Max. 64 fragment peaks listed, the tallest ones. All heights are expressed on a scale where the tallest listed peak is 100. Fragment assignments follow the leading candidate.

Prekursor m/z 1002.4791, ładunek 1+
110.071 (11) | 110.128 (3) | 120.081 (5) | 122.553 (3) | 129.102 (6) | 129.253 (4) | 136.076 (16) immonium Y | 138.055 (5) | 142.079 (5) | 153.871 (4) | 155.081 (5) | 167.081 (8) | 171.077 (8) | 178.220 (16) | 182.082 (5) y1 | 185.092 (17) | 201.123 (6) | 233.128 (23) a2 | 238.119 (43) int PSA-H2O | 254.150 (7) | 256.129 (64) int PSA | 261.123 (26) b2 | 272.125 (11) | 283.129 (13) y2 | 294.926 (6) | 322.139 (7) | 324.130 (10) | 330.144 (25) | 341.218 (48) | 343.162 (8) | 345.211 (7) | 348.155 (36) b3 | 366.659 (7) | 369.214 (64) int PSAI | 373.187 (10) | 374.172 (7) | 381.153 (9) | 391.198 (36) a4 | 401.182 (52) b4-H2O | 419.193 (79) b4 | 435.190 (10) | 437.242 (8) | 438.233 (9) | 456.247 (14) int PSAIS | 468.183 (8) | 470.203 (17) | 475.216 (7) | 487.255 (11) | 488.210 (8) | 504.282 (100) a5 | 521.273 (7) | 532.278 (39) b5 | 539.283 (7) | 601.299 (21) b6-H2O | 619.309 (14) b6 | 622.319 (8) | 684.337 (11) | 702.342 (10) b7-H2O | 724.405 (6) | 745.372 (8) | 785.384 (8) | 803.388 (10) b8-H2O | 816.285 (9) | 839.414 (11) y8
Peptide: YPSAISTTY
Estimated confidence: 99%
PTMs: none; Molecular formula: C46H67N9O16; Precursor error: +1.2 ppm; Intensity explained: 62%; Order taken from the database: none

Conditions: Organism(s): Homo sapiens. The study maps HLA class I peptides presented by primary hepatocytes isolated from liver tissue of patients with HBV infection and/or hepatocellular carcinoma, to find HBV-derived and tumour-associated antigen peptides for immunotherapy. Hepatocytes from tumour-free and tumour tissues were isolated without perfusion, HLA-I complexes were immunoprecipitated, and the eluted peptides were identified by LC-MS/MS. The sample: extract: HLA-I bound peptides (immunoprecipitation). No protease was added before measurement. Acquired on Orbitrap Fusion Lumos with HCD.